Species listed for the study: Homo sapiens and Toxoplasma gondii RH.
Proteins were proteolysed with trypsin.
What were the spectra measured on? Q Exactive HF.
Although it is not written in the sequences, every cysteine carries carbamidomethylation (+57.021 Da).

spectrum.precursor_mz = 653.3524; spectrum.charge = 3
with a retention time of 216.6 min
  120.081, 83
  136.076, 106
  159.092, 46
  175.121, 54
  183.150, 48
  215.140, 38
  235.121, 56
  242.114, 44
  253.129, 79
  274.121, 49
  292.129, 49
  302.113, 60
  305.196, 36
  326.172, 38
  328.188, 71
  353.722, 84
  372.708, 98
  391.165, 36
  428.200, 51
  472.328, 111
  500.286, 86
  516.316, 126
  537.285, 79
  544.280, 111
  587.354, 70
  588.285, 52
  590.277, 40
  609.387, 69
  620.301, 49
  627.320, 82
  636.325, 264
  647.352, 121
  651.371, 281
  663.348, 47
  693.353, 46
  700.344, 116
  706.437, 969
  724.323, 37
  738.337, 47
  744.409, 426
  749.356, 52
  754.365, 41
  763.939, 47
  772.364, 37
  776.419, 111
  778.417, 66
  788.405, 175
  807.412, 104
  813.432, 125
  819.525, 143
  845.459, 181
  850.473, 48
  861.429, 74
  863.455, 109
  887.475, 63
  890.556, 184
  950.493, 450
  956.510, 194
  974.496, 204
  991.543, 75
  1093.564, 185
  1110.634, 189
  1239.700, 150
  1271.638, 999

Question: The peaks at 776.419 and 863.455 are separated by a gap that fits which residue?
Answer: For a gap of 87.036, the match is serine (S), with residue mass 87.032.

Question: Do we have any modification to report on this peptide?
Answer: No modifications to list.

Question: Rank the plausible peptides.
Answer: VDLVFIPSHSSLYPLDR
Probability correct: 0.99
Lower-ranked matches: none in contention

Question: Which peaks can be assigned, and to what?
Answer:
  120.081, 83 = F immonium
  136.076, 106 = Y immonium
  159.092, 46 = unknown
  175.121, 54 = y1
  183.150, 48 = unknown
  215.140, 38 = unknown
  235.121, 56 = unknown
  242.114, 44 = unknown
  253.129, 79 = unknown
  274.121, 49 = unknown
  292.129, 49 = unknown
  302.113, 60 = unknown
  305.196, 36 = unknown
  326.172, 38 = int. PLD
  328.188, 71 = b3
  353.722, 84 = unknown
  372.708, 98 = unknown
  391.165, 36 = unknown
  428.200, 51 = unknown
  472.328, 111 = unknown
  500.286, 86 = y4
  516.316, 126 = unknown
  537.285, 79 = unknown
  544.280, 111 = y9^2
  587.354, 70 = unknown
  588.285, 52 = unknown
  590.277, 40 = unknown
  609.387, 69 = unknown
  620.301, 49 = unknown
  627.320, 82 = y11-18^2
  636.325, 264 = y11^2
  647.352, 121 = precursor-18^3
  651.371, 281 = unknown
  663.348, 47 = y5
  693.353, 46 = unknown
  700.344, 116 = unknown
  706.437, 969 = unknown
  724.323, 37 = unknown
  738.337, 47 = unknown
  744.409, 426 = unknown
  749.356, 52 = unknown
  754.365, 41 = unknown
  763.939, 47 = unknown
  772.364, 37 = unknown
  776.419, 111 = y6
  778.417, 66 = b14^2
  788.405, 175 = unknown
  807.412, 104 = y14-17^2
  813.432, 125 = unknown
  819.525, 143 = unknown
  845.459, 181 = y7-18
  850.473, 48 = unknown
  861.429, 74 = unknown
  863.455, 109 = y7
  887.475, 63 = unknown
  890.556, 184 = unknown
  950.493, 450 = y8
  956.510, 194 = unknown
  974.496, 204 = unknown
  991.543, 75 = unknown
  1093.564, 185 = unknown
  1110.634, 189 = unknown
  1239.700, 150 = unknown
  1271.638, 999 = y11

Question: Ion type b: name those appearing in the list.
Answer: b3 and b14.

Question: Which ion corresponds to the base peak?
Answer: m/z: 1271.638 | Ion: y11 | Description: the last 11 residues (PSHSSLYPLDR), charge 1+

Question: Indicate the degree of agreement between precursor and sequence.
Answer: The m/z calculates to 653.3509, so the error is +2.3 ppm.